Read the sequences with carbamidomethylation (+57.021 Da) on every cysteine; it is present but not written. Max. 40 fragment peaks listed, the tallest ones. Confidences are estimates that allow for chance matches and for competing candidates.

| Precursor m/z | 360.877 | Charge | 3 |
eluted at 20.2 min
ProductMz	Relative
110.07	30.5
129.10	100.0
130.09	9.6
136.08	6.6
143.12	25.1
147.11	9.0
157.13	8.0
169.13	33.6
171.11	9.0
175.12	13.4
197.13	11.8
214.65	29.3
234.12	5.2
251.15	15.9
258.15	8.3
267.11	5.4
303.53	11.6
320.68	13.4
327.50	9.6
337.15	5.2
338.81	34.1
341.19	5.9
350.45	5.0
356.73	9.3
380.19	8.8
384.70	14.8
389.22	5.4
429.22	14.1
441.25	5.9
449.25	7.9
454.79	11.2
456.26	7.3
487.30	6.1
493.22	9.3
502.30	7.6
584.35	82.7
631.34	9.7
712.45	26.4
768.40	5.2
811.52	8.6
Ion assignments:
mz,ion
147.11,y1 +K
389.22,y3 +NQ
502.30,y4 +L
631.34,y5 +E
768.40,y6 +H
384.70,y6 2+
441.25,y7 2+ +L
129.10,y1-H2O
130.09,y1-NH3
258.15,y2-NH3
110.07,imm. H
Leading candidate: AKLHELNQK
Confidence: 0.99
PTMs: none
Elemental formula: C47H81N15O14
Monoisotopic mass: 1079.6087 Da
Intensity explained: 32%
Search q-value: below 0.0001
Measured neutral mass: 1079.609 Da
Stretches of unproven order: A1-K2, N7-Q8
Likely co-fragmented peptide: VAPVKPSRPK, charge 3, m/z 360.23; its peaks: b2 171.11, y4 487.30, y5 584.35, y6 712.45, y7 811.52

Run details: Experimental condition: material: SDS-PAGE gel band of immunoprecipitate; treatment: immunoprecipitation with monoclonal antibody; extract: antibody pull-down, in-gel digest. Digestion of the proteins employed trypsin. The fragments were produced by HCD.